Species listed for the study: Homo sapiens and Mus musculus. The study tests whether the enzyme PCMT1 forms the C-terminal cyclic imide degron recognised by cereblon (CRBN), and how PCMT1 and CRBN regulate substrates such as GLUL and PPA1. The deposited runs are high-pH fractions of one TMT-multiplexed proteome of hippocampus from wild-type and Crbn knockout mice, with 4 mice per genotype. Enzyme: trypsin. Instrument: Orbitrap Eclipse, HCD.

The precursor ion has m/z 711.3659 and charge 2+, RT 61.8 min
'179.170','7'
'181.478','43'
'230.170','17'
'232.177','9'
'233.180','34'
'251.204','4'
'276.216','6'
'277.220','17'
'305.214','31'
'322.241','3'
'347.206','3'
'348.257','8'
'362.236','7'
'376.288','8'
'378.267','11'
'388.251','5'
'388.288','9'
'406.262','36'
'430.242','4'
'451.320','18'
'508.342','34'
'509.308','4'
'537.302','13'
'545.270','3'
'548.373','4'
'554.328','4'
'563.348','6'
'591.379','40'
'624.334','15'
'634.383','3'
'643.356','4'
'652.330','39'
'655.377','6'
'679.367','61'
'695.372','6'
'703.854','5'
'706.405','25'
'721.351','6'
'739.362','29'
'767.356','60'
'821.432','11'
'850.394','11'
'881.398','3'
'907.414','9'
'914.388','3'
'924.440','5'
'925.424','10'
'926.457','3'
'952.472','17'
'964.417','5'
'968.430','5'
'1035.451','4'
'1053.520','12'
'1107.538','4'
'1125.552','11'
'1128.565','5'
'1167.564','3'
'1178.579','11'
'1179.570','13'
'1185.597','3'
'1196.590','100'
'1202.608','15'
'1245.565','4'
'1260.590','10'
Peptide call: [TMTpro]-TMDDM[Oxidation]GK[TMTpro]
Estimated probability: 0.99
Could also be: none in contention
Modified residues: a TMTpro tag on the N-terminus, oxidation on M5 and a TMTpro tag on K7 | Elemental formula: C46[13C]14H102N10[15N]4O20S2 | Bond coverage: 6 of 6
Ions assigned: 679.367 = precursor-CH4SO++, 767.356 = b4, 591.379 = y3-CH4SO, 652.330 = b3, 406.262 = b1, 508.342 = y2, 305.214 = whole tag, 739.362 = a4, 706.405 = y4-CH4SO, 451.320 = y1, 952.472 = y6-CH4SO, 624.334 = a3, 537.302 = b2, 821.432 = y5-CH4SO, 850.394 = b5-CH4SO, 378.267 = a1, 907.414 = b6-CH4SO, 655.377 = y3, 509.308 = a2, 914.388 = b5